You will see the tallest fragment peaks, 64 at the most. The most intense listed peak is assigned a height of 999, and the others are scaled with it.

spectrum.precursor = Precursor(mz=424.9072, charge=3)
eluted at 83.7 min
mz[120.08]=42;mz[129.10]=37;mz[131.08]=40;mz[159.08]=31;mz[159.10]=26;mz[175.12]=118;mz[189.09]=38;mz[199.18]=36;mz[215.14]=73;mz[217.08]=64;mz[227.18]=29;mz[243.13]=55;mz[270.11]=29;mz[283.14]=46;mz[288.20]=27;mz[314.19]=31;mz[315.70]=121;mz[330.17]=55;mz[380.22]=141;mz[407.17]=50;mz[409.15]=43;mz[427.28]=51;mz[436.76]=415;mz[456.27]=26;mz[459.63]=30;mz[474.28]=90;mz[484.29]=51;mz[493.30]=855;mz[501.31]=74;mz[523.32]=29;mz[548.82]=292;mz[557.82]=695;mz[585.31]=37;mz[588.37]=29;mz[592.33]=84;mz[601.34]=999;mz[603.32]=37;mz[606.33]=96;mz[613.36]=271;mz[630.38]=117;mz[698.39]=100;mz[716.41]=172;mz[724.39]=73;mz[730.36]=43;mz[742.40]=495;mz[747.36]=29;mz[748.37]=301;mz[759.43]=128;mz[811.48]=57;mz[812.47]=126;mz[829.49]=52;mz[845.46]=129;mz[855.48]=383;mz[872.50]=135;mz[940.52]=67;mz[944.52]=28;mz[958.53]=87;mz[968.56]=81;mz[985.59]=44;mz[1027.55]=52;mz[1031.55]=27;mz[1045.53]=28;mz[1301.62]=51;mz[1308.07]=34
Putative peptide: ASELLEWIRR - 0.99
Molecular formula: C57H93N17O16
Precursor mass error: +0.9 ppm
Cleavages seen: 7 of 9
Observed mass: 1271.700 Da
Annotation: 131.08 is a2; 159.08 is b2; 175.12 is y1; 189.09 is internal SE-CO; 199.18 is internal LL-CO; 215.14 is internal EL-CO; 217.08 is internal SE; 227.18 is internal LL; 243.13 is internal EL; 270.11 is b3-H2O; 314.19 is y2-NH3; 315.70 is y4^2; 330.17 is internal SEL; 380.22 is y5^2; 427.28 is y3-NH3; 436.76 is y6^2; 456.27 is internal WIR; 484.29 is y7-H2O^2; 493.30 is y7^2; 548.82 is y8-H2O^2; 557.82 is y8^2; 585.31 is internal EWIR; 592.33 is y9-H2O^2; 601.34 is y9^2; 613.36 is y4-NH3; 630.38 is y4; 742.40 is y5-NH3; 759.43 is y5; 855.48 is y6-NH3; 968.56 is y7-NH3; 985.59 is y7

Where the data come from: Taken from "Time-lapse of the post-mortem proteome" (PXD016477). The biological source of the sample is Mus musculus. This study follows the proteome of the mouse mandible (dentary) through post-mortem time to see which cellular pathways persist or change after death. Dentaries from adult male mice kept at 21 °C after death were collected at 1, 3, 6, 24, 96, 168 and 720 h post-mortem, with three or four dentaries per time point, and compared by label-free spectral counting. Peptides were produced with trypsin as the protease. Analysis was carried out on Q Exactive.